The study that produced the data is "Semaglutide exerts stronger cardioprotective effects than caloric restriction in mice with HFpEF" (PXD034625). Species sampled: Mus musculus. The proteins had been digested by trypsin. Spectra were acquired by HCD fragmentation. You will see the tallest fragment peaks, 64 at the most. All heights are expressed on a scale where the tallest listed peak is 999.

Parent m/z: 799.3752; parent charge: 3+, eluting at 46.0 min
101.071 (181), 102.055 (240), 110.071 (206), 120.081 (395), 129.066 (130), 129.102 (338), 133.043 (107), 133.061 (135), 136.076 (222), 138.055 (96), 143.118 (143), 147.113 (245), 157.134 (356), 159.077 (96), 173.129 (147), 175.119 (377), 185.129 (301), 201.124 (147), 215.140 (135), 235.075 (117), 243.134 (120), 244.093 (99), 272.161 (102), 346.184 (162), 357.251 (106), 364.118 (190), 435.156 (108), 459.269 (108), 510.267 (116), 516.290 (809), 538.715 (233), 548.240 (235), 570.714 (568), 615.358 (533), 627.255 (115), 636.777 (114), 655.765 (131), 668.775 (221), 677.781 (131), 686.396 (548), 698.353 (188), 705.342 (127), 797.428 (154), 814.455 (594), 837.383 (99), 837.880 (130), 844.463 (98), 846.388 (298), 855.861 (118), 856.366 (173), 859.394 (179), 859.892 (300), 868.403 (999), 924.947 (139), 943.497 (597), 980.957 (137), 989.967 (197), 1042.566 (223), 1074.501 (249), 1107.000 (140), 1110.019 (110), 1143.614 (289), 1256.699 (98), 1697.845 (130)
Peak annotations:
* 175.12 = y1 +R
* 346.18 = y3 +GN
* 459.27 = y4 +L
* 516.29 = y5 +G
* 615.36 = y6 +V
* 686.40 = y7 +A
* 814.46 = y8 +Q
* 943.50 = y9 +E
* 1042.57 = y10 +V
* 1143.61 = y11 +T
* 1256.70 = y12 +I
* 868.40 = y16++
* 924.95 = y17++ +I
* 185.13 = b2 +IA
* 272.16 = b3 +S
* 548.24 = b5 +M[+15.9949]E
* 797.43 = y8-NH3
* 859.39 = y16-H2O++
* 859.89 = y16-NH3++
* 980.96 = y18-NH3++
* 157.13 = a2
* 159.08 = internal AS
* 173.13 = internal TV-CO
* 201.12 = internal TV
* 215.14 = internal IT
* 235.08 = internal SM[+15.9949]
* 243.13 = internal EI
* 364.12 = internal SM[+15.9949]E
* 435.16 = internal ASM[+15.9949]E
* 101.07 = imm. Q
* 102.06 = imm. E
Candidate sequences: {"IASM[+15.9949]EIPNDDITVEQAVGLGNR + a calcium ion in place of two protons (+37.947 Da) (site open)": "90%"}
Protein: Leukemia inhibitory factor receptor (Lifr, P42703)
Organism: Mus musculus
Precursor neutral mass: 2395.104 Da